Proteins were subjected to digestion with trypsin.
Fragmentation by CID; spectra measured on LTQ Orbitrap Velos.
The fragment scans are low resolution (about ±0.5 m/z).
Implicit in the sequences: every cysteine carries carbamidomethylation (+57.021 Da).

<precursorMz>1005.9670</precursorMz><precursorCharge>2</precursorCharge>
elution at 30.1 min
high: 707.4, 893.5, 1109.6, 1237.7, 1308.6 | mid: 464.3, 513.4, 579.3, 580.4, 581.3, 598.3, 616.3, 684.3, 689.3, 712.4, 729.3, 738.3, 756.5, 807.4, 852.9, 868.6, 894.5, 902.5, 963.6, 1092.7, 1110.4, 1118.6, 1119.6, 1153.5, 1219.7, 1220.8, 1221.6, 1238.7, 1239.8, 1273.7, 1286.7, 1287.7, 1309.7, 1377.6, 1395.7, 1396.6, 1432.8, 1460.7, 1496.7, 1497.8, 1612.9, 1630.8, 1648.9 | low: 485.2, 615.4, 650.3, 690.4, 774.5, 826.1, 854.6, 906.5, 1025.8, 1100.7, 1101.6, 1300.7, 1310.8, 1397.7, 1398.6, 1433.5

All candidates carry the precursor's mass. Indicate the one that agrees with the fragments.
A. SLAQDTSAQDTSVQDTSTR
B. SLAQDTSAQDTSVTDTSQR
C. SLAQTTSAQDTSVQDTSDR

A

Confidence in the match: confident, 99%
Peak labels:
464.3	y4
579.3	y5
580.4	y5 M+1
598.3	b6-18
616.3	b6
689.3	y6-18 or y13-18^2+
707.4	y6
756.5	b8-18
774.5	b8
893.5	y8
894.5	y8 M+1
902.5	b9
1100.7	b11-18
1101.6	b11-17
1109.6	y10
1110.4	y10 M+1
1118.6	b11
1237.7	y11
1238.7	y11 M+1
1286.7	b13-18
1308.6	y12
1309.7	y12 M+1
1377.6	y13-18
1395.7	y13
1396.6	y13 M+1
1432.8	b14
1496.7	y14
1497.8	y14 M+1
1630.8	b16-18
1648.9	b16